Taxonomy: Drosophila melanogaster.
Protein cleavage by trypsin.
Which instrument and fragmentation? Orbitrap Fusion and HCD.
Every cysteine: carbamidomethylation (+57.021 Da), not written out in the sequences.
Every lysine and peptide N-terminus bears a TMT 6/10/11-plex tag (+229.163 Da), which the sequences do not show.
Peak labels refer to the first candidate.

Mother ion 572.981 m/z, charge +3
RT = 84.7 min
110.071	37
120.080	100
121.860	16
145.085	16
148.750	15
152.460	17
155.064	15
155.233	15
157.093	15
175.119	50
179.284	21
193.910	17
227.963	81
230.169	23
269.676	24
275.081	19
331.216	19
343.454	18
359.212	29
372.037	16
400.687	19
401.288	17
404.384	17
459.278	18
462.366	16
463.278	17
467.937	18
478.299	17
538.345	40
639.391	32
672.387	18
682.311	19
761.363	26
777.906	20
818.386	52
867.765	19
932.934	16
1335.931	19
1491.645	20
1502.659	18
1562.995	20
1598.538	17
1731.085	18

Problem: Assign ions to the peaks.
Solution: F immonium 120.08 | b(5) 818.39 | y(1) 175.12 | y(4) 538.35 | H immonium 110.07 | y(5) 639.39 | b(1) 359.21 | b(4) 761.36 | y(4)^2+ 269.68 | tag ion 230.17 | a(1) 331.22 | y(3) 401.29

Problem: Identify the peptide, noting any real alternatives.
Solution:
- EWTDGLFTHILR (99%)

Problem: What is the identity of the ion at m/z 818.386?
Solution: The peak at m/z 818.386 is the ion b(5), which here means the first 5 residues (EWTDG), charge 1+.

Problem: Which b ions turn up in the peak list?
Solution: b1, b4 and b5.

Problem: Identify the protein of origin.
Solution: Dynein heavy chain, cytoplasmic (Dhc64C, P37276), residues 2260 to 2271.